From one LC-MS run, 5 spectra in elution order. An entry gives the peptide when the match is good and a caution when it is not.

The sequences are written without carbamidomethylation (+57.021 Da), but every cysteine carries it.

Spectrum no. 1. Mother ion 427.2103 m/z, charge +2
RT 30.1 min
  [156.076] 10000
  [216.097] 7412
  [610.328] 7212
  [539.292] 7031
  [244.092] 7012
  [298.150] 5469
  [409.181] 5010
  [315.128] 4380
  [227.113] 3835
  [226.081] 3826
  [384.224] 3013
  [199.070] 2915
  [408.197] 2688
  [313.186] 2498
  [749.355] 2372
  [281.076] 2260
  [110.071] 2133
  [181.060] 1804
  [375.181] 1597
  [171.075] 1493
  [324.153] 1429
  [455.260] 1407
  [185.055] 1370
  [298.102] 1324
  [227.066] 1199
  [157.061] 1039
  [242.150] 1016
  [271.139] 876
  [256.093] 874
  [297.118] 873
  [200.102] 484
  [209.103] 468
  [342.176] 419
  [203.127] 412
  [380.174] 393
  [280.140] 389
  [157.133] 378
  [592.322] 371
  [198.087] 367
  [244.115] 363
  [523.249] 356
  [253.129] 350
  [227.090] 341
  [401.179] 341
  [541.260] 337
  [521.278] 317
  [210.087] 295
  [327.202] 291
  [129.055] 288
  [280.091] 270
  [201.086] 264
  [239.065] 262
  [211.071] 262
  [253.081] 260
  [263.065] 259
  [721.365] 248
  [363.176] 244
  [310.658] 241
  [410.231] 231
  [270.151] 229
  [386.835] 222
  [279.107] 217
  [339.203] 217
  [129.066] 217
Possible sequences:
1) NEAIQAAH (0.98)
Molecular formula: C35H56N12O13 | Calculated monoisotopic mass: 852.4090 Da | Bond coverage: 5 of 7
Peak annotations:
- Imm-H, 110.07
- y1, 156.08
- int. QA, 200.10
- int. EA, 201.09
- y2-H2O, 209.10
- a2, 216.10
- b2-H2O, 226.08
- b2-NH3, 227.07
- y2, 227.11
- int. IQ, 242.15
- b2, 244.09
- y5++, 270.15
- int. QAA, 271.14
- y3-H2O, 280.14
- b3-H2O, 297.12
- b3-NH3, 298.10
- y3, 298.15
- int. AIQ, 313.19
- b3, 315.13
- int. AIQA, 384.22
- y4-H2O, 408.20
- y4-NH3, 409.18
- y5, 539.29
- y6, 610.33
- y7-H2O, 721.37

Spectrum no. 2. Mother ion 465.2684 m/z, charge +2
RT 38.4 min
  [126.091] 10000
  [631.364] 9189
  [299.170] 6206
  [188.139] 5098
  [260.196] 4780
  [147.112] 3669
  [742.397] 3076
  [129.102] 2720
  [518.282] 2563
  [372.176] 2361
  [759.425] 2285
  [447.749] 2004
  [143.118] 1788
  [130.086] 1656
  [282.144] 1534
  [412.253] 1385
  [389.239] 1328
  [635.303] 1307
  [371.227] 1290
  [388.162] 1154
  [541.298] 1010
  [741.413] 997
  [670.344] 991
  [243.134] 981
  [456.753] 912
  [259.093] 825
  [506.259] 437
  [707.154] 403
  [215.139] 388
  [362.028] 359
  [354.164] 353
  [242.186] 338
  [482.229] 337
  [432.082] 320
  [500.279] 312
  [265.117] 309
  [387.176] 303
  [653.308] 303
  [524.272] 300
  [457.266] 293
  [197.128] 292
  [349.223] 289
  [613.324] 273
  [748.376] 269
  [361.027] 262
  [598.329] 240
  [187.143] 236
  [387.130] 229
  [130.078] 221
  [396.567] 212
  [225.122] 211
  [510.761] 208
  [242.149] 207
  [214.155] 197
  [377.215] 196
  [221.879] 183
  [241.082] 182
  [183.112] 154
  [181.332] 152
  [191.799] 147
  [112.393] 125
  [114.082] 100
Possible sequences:
1) [Acetyl]-KQIEELK (0.80)
2) [Acetyl]-KQLEEIK (0.15)
Peak annotations (top candidate):
- y1-H2O, 129.10
- y1-NH3, 130.09
- a1, 143.12
- y1, 147.11
- int. QI-CO, 214.16
- int. IE-CO, 215.14
- int. IE-H2O, 225.12
- int. EE-H2O, 241.08
- int. QI, 242.15
- y2-H2O, 242.19
- int. IE, 243.13
- int. EE, 259.09
- y2, 260.20
- b2-NH3, 282.14
- b2, 299.17
- int. IEE-H2O, 354.16
- y3-H2O, 371.23
- int. IEE, 372.18
- y3, 389.24
- b3, 412.25
- precursor-NH3++, 456.75
- y4, 518.28
- b4-NH3, 524.27
- b4, 541.30
- y5, 631.36
- b5-NH3, 653.31
- b5, 670.34
- y6-H2O, 741.41
- y6-NH3, 742.40
- y6, 759.43

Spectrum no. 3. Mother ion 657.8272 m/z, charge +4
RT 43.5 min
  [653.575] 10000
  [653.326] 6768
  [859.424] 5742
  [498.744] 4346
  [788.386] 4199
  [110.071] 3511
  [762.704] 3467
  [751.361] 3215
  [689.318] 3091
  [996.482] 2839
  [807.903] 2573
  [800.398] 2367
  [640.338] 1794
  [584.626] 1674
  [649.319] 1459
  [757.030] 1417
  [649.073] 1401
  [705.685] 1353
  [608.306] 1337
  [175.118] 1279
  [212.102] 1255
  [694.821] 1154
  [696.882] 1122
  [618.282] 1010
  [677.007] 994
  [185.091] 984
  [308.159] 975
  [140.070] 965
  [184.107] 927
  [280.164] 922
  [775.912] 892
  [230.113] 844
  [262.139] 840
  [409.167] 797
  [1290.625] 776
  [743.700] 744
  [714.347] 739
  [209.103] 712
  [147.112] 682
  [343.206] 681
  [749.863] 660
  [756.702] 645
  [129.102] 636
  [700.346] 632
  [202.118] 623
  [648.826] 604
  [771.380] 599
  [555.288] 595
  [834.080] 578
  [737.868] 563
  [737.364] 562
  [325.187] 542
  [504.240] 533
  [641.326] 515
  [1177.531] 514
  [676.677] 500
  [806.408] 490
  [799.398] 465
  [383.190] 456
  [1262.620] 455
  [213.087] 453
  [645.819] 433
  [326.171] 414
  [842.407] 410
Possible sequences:
1) [Acetyl]-M[Oxidation]KQTIGNSCGTIGLIHAVANNQDK (0.99)
Molecular formula: C108H182N34O38S2 | Calculated monoisotopic mass: 2627.2796 Da | Bond coverage: 12 of 23
Peak annotations:
- Imm-H, 110.07
- y1-H2O, 129.10
- y1, 147.11
- int. QT-CO, 202.12
- int. HA, 209.10
- int. QT-H2O, 212.10
- int. QT, 230.11
- y2, 262.14
- y9++, 498.74
- y4, 504.24
- y10++, 555.29
- y5, 618.28
- y12++, 640.34
- precursor-H2O++++, 653.33
- precursor-H2O++++ M+1, 653.58
- y6, 689.32
- b13-H2O++, 694.82
- y13++, 696.88
- b14-H2O++, 751.36
- y15++, 775.91
- y7, 788.39
- b15-H2O++, 807.90
- y8, 859.42
- y9, 996.48

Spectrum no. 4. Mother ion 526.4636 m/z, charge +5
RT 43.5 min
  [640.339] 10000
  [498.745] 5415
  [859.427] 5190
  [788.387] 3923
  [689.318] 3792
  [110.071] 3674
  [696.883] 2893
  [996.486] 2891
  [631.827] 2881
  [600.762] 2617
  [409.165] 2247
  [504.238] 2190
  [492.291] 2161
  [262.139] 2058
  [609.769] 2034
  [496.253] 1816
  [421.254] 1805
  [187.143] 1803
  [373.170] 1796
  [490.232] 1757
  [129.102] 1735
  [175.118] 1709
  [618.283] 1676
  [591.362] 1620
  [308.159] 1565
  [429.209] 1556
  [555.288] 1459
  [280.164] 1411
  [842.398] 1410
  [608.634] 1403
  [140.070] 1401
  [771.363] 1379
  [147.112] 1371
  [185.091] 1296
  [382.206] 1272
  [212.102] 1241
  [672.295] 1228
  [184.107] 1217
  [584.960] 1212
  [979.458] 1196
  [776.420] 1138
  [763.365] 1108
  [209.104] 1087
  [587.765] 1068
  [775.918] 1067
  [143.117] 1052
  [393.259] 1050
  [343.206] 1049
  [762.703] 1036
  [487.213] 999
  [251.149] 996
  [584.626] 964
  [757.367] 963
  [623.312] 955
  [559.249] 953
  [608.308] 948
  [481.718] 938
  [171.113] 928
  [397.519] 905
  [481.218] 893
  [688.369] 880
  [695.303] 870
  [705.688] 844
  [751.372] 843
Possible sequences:
1) [Acetyl]-M[Oxidation]KQTIGNSCGTIGLIHAVANNQDK (0.99)
Molecular formula: C108H182N34O38S2 | Calculated monoisotopic mass: 2627.2796 Da | Bond coverage: 12 of 23
Peak annotations:
- Imm-H, 110.07
- y1-H2O, 129.10
- int. IG-CO, 143.12
- y1, 147.11
- int. IG, 171.11
- int. HA, 209.10
- int. IH, 251.15
- y2, 262.14
- y3-NH3, 373.17
- b3-CH4SO, 382.21
- int. GLIH, 421.25
- y4-NH3, 487.21
- y9-NH3++, 490.23
- y9++, 498.75
- y4, 504.24
- y10++, 555.29
- b11-H2O++, 609.77
- y5, 618.28
- y12-NH3++, 631.83
- y12++, 640.34
- y6-NH3, 672.30
- y13-NH3++, 688.37
- y6, 689.32
- b13-NH3++, 695.30
- y13++, 696.88
- y7-NH3, 771.36
- y15++, 775.92
- y15++ M+1, 776.42
- y7, 788.39
- y8-NH3, 842.40
- y8, 859.43
- y9-NH3, 979.46
- y9, 996.49

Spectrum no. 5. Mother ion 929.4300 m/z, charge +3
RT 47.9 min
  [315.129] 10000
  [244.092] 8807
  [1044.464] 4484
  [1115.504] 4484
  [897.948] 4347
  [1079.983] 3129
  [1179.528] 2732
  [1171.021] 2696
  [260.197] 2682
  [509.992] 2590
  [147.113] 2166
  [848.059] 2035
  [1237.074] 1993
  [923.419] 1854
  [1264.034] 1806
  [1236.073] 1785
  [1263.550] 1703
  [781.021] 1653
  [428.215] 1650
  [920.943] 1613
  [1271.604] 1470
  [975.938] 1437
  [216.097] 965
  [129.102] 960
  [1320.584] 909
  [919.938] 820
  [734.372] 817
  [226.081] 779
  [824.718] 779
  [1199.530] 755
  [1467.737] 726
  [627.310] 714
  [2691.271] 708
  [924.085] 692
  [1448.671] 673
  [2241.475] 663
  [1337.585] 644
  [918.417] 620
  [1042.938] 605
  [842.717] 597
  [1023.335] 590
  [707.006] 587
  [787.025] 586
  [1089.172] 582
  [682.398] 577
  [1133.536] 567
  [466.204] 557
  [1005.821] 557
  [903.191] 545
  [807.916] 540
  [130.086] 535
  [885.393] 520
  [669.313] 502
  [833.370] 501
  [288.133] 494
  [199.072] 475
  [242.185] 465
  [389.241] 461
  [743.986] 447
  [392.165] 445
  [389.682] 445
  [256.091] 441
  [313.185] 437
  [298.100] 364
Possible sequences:
1) NEAIQAAHDAVAQEGQCRVDDKVNF as its M+1 isotope (0.90)
Molecular formula: C115H181N37O42S | Calculated monoisotopic mass: 2784.2886 Da | Bond coverage: 10 of 24
Peak annotations:
- a2, 216.10
- b2-H2O, 226.08
- b2, 244.09
- b3-NH3, 298.10
- int. AIQ, 313.19
- b3, 315.13
- b4, 428.22
- b6, 627.31
- y11++, 669.31
- y14++, 833.37
- y16++, 918.42
- precursor-NH3+++, 923.42
- y17++, 975.94
- y18++, 1044.46
- y19++, 1079.98
- y20++, 1115.50
- y21-NH3++, 1171.02
- y21++, 1179.53
- y22++, 1236.07
- y10-NH3, 1263.55
- y23++, 1271.60
- y11-NH3, 1320.58
- b14, 1448.67

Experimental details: Sample: Homo sapiens. Ions fragmented via HCD.